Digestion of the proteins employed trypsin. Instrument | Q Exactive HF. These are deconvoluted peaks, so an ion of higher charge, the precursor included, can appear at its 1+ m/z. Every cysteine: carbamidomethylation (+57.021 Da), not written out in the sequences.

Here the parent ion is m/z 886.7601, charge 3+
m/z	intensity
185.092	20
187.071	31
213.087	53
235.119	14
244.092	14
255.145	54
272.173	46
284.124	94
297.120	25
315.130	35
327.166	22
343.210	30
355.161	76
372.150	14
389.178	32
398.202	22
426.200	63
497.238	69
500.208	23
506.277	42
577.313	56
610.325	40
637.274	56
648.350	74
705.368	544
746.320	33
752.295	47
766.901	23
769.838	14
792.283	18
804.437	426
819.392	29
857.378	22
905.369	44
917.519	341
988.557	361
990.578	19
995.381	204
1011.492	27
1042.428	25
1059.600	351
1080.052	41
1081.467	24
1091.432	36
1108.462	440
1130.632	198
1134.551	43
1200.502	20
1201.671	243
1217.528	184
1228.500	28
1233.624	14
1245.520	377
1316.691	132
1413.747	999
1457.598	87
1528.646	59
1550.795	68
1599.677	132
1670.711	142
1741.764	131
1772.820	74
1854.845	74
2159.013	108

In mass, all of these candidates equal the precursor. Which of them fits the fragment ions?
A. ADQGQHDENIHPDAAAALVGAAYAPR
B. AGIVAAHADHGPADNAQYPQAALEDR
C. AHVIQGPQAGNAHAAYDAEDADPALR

Option A, ADQGQHDENIHPDAAAALVGAAYAPR.

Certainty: 99%
Fragment assignments: 272.173 [y2], 343.210 [y3], 506.277 [y4], 577.313 [y5], 648.350 [y6], 705.368 [y7], 804.437 [y8], 917.519 [y9], 988.557 [y10], 1059.600 [y11], 1130.632 [y12], 1201.671 [y13], 1316.691 [y14], 1413.747 [y15], 1550.795 [y16], 1011.492 [y20++], 1080.052 [y21++], 187.071 [b2], 315.130 [b3], 372.150 [b4], 500.208 [b5], 637.274 [b6], 752.295 [b7], 995.381 [b9], 1108.462 [b10], 1245.520 [b11], 1457.598 [b13], 1528.646 [b14], 1599.677 [b15], 1670.711 [b16], 1741.764 [b17], 1854.845 [b18], 255.145 [y2-NH3], 766.901 [y16-H2O++], 297.120 [b3-H2O], 1091.432 [b10-NH3], 1228.500 [b11-NH3], 1217.528 [a11], 185.092 [int(PD-CO)], 213.087 [int(PD)], 235.119 [int(HP)], 244.092 [int(DQ)], 284.124 [int(PDA)], 355.161 [int(PDAA)], 426.200 [int(PDAAA)], 497.238 [int(PDAAAA)]